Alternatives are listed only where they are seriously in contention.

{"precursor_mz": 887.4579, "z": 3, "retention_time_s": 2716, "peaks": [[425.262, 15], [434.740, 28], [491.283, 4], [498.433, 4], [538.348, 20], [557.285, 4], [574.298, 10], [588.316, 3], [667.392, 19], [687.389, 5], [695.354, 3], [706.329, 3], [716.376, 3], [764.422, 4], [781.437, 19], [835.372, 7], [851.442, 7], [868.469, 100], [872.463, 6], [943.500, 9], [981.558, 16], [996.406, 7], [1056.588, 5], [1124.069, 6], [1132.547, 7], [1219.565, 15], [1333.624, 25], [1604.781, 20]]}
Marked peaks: 425.262 y3; 434.740 y7++; 491.283 y8++; 538.348 y4; 574.298 b5; 667.392 y5; 687.389 b6; 781.437 y6; 851.442 y7-NH3; 868.469 y7; 872.463 b8; 943.500 b9; 981.558 y8; 1056.588 b10; 1132.547 y9; 1219.565 y10; 1333.624 y11; 1604.781 y14
Possible peptides:
* VFQQALQGAIGTLNSC[Trioxidation]LSNELHLR (prob. 0.90)
PTMs: trioxidation on C16; Molecular formula: C113H186N34O38S; Theoretical neutral mass: 2659.3388 Da; Cleavages seen: 14 of 23; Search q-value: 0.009; Protein: ATP synthase subunit b, chloroplastic (atpF, P56759); Position in protein: 144-167; Species: Arabidopsis thaliana; Observed mass: 2659.352 Da; Stretches of unproven order: V1-A5, Q7-G8, G11-L13, H22-R24

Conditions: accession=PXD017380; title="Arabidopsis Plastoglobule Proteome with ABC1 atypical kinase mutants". Sample organism: Arabidopsis thaliana. The sample: strain: Col-0; time: 2.5 weeks growth; medium: soil, 16 hour photoperiod. Digestion of the proteins employed trypsin. MS/MS acquired on Q Exactive.